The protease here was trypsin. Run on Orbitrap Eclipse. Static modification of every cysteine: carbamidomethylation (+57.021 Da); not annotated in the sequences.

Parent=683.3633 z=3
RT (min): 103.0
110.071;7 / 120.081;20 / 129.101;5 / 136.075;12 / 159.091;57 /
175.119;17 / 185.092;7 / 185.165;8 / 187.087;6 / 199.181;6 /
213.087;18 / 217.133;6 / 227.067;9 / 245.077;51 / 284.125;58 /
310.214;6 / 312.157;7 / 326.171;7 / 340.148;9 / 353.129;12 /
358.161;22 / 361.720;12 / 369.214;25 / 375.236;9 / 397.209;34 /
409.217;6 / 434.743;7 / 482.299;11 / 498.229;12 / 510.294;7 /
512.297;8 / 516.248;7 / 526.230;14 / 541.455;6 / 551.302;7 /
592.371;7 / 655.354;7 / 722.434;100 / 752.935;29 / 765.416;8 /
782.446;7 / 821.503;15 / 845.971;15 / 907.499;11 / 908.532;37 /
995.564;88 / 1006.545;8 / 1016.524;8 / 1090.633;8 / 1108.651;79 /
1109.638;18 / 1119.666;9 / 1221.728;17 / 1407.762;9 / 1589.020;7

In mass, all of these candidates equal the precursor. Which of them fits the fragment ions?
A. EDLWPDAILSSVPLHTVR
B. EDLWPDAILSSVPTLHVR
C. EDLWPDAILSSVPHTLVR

(A)

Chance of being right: 99%
Identified fragments:
immonium H	110.07
immonium W	159.09
y1	175.12
internal PD-CO	185.09
internal PD	213.09
b2-H2O	227.07
b2	245.08
internal PDA	284.13
internal VPL	310.21
b3-H2O	340.15
b3	358.16
y6++	361.72
y3	375.24
internal PDAI	397.21
internal PDAIL	510.29
y4	512.30
b4-H2O	526.23
y6	722.43
y14++	752.94
y7	821.50
y15++	845.97
y8	908.53
y9	995.56
y10-H2O	1090.63
y10	1108.65
y11	1221.73